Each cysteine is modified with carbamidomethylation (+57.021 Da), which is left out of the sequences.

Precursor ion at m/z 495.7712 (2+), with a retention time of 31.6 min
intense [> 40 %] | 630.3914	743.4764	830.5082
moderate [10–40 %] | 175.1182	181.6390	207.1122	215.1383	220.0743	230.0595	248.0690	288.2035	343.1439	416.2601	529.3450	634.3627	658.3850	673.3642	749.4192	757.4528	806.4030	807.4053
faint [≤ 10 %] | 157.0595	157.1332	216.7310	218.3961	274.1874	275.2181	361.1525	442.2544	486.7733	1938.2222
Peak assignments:
- y_1, 175.1182
- internal IT, 215.1383
- a_2, 220.0743
- b_2-H2O, 230.0595
- b_2, 248.0690
- y_2, 288.2035
- b_3-H2O, 343.1439
- b_3, 361.1525
- y_3, 416.2601
- y_4, 529.3450
- y_5, 630.3914
- y_6, 743.4764
- y_7, 830.5082
Proposed peptide: CSITIQLR - 99%
Mods: only the fixed ones | Molecular formula: C41H75N13O13S | Monoisotopic mass: 989.5328 Da | Mass error: -5.0 ppm | Explained intensity: 64% | Cleavages seen: 7 of 7 | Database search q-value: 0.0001 | Protein: Chromatin structure-remodeling complex protein RSC6 (RSC6, P25632) | Residues: 218-225 | Residues the ladder does not order: none

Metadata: The sample was obtained from Saccharomyces cerevisiae. Recorded for this sample: strain: BY4741; material: isolated vacuoles; genotype: vps35 deletion; time: stationary phase. Protein digestion was performed with trypsin. The measurements used Orbitrap Eclipse as the mass spectrometer and HCD for fragmentation.